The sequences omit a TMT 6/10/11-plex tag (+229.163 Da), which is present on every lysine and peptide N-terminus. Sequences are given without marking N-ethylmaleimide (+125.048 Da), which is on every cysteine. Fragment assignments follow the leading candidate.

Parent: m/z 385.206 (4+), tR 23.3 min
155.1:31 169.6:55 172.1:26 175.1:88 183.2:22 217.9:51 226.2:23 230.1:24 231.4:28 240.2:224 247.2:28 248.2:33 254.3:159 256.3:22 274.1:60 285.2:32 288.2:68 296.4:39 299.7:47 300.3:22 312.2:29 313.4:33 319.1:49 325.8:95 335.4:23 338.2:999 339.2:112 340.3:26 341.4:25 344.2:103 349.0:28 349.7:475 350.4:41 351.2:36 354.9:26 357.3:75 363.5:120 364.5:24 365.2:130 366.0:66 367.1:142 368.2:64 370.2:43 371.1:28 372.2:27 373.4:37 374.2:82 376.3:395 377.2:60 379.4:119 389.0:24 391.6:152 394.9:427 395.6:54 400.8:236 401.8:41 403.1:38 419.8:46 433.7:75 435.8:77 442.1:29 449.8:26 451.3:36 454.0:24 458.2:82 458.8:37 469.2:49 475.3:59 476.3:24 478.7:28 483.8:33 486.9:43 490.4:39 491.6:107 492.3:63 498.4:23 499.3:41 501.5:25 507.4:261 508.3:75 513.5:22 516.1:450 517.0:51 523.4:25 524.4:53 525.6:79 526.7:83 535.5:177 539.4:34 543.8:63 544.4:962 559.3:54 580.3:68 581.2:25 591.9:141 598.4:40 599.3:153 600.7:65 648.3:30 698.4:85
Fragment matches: 175.1: y1, 338.2: y2, 451.3: y3, 344.2: b1, 458.2: b6^2+, 544.4: b8^2+, 591.9: b9-H2O^2+, 516.1: y9^2+ or b7^2+
Best hit: NYSHALDGLYR, probability 99%
Mods: only the fixed ones
Theoretical neutral mass: 1536.7888 Da
Cleavages seen: 5 of 10
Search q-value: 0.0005
Organism: Mus musculus
Observed mass: 1536.795 Da
Order taken from the database: Y2-L6, D7-G8

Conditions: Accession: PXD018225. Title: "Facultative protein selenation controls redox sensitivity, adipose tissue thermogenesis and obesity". The biological source of the sample is Mus musculus. Enzyme used for proteolysis: trypsin. The peptide ions were fragmented by CID; the mass spectrometer was LTQ Orbitrap Velos. The fragment scans are low resolution (about ±0.5 m/z).